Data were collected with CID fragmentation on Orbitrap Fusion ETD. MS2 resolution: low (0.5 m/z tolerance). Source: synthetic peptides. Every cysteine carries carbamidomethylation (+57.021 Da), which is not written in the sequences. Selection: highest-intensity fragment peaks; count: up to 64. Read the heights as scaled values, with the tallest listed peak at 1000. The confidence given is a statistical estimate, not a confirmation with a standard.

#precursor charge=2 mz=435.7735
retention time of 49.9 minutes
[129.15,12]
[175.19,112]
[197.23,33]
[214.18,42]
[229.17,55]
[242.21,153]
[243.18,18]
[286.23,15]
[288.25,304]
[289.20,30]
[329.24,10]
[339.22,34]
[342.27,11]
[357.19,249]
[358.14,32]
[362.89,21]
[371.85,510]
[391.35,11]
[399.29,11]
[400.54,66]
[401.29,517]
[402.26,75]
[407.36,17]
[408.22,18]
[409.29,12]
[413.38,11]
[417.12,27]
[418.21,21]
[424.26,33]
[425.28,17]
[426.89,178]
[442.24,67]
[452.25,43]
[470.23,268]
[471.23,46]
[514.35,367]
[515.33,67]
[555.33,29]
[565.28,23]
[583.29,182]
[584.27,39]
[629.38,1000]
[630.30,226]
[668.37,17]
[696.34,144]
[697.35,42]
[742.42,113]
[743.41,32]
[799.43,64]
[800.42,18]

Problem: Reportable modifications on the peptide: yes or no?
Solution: No, none.

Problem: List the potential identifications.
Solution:
1. AGIDLILR (99%)

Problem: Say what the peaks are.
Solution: 175.19: y1+ | 214.18: a3+ | 242.21: b3+ | 288.25: y2+ | 339.22: b4-H2O+ | 357.19: b4+ | 358.14: b4+ isotope | 371.85: y6++ | 401.29: y3+ | 402.26: y3+ isotope | 426.89: precursor-H2O++ | 442.24: a5+ | 452.25: b5-H2O+ | 470.23: b5+ | 471.23: b5+ isotope | 514.35: y4+ | 515.33: y4+ isotope | 555.33: a6+ | 565.28: b6-H2O+ | 583.29: b6+ | 584.27: b6+ isotope | 629.38: y5+ | 630.30: y5+ isotope | 696.34: b7+ | 697.35: b7+ isotope | 742.42: y6+ | 743.41: y6+ isotope | 799.43: y7+ | 800.42: y7+ isotope

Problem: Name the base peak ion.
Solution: m/z 629.38 is y5+: the last 5 residues (DLILR), charge 1+.

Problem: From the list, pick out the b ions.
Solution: b3, b4, b5, b6 and b7.